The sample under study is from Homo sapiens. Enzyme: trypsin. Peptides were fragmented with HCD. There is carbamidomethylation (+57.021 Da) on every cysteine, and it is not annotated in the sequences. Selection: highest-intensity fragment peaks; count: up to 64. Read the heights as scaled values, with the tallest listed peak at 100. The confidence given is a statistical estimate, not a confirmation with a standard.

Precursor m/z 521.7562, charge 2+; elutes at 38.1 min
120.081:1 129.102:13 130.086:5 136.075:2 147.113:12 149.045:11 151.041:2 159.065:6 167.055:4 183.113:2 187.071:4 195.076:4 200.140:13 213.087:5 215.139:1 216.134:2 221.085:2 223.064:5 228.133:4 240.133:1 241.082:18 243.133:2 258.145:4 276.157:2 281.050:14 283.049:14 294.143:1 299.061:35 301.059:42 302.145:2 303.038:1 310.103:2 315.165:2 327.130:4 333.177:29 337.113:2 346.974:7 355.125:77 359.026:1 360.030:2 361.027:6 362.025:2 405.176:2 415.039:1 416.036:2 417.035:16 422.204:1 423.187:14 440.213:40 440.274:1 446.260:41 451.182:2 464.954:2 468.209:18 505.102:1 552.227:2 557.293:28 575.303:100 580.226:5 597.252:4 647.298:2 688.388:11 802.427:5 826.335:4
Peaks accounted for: y5+ 575.303, b3+ 355.125, y4+ 446.260, a4+ 440.213, y3+ 333.177, y5-H2O+ 557.293, b2+ 241.082, b4+ 468.209, y1-H2O+ 129.102, int NI-CO 200.140, y1+ 147.113, y6+ 688.388, b5-NH3+ 580.226, y7+ 802.427, y1-NH3+ 130.086, a2+ 213.087, int GE 187.071, int NI 228.133, y2-H2O+ 258.145, b5+ 597.252, a3+ 327.130, int IE 243.133, b3-H2O+ 337.113, y2+ 276.157, y3-H2O+ 315.165, b4-NH3+ 451.182, int IE-CO 215.139
Best hit: [Gln->pyro-Glu]-QENIELGEK
Posterior probability: 99%
Close rivals: none in contention
Modified residues: cyclisation to pyroglutamate on the N-terminus
Error: -0.0 ppm
Explained intensity: 67%
Protein's organism: Homo sapiens